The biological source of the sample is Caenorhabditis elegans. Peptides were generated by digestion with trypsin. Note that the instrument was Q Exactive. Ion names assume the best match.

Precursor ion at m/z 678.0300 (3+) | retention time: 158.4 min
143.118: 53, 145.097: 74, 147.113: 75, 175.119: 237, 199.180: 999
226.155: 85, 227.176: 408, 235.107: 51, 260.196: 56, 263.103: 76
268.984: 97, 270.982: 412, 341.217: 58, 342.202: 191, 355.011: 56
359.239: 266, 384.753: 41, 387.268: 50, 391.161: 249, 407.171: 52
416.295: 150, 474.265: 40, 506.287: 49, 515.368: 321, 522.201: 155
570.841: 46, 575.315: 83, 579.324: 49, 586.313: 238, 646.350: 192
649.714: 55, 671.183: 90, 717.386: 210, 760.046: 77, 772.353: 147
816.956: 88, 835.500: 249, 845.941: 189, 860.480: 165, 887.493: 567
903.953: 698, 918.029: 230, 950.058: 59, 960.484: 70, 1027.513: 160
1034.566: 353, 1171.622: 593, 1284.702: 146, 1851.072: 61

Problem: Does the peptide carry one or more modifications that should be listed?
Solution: The answer is no.

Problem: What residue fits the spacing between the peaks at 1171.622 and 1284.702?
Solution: Measured gap 113.080 versus residue mass 113.084: a match to leucine or isoleucine (L/I).

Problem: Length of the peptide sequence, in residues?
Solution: Residue count: 18.

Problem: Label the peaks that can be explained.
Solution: y1 +R (175.119); y3 +LA (359.239); y4 +D (474.265); y5 +T (575.315); y6 +A (646.350); y7 +A (717.386); y9 +GL (887.493); y10 +F (1034.566); y11 +H (1171.622); y11(2+) (586.313); y12 +I (1284.702); y15(2+) +FQM (845.941); b2 +LI (227.176); b3 +D (342.202); a2 (199.180); internal DF-28 (235.107); internal DF (263.103); internal DFQ (391.161); internal FQM (407.171); internal DFQM (522.201)

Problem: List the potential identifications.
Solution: LIDFQMIHFGLAATDLAR
Certainty: 0.99